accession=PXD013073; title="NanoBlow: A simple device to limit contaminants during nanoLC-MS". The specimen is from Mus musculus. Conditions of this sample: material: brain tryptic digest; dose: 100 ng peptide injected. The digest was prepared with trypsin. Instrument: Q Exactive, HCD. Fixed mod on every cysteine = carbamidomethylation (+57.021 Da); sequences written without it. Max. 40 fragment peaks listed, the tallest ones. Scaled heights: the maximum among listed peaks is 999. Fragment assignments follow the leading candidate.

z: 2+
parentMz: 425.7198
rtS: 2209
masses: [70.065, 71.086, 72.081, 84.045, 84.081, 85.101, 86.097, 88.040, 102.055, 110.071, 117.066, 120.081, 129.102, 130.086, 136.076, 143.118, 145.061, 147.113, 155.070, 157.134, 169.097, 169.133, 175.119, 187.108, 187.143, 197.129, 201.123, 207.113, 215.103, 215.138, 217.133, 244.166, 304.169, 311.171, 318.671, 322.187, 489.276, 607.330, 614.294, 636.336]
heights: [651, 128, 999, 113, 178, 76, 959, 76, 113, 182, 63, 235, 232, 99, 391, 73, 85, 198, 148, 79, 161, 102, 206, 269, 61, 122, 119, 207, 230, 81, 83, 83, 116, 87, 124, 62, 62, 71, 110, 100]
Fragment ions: y(1) 147.113, y(2) 244.166, b(2) 145.061, y(1)-H2O 129.102, y(1)-NH3 130.086, a(2) 117.066, imm P 70.065, imm K-NH3 84.081, imm L/I 86.097, imm D 88.040, imm F 120.081
Assignment: GSDLFSPK
Confidence in the match: highly likely
Mods: none
Formula: C38H59N9O13
Calculated monoisotopic mass: 849.4232 Da
Error: +2.1 ppm
Organism: Mus musculus
Measured neutral mass: 849.425 Da
Order taken from the database: G1-S2, D3-S6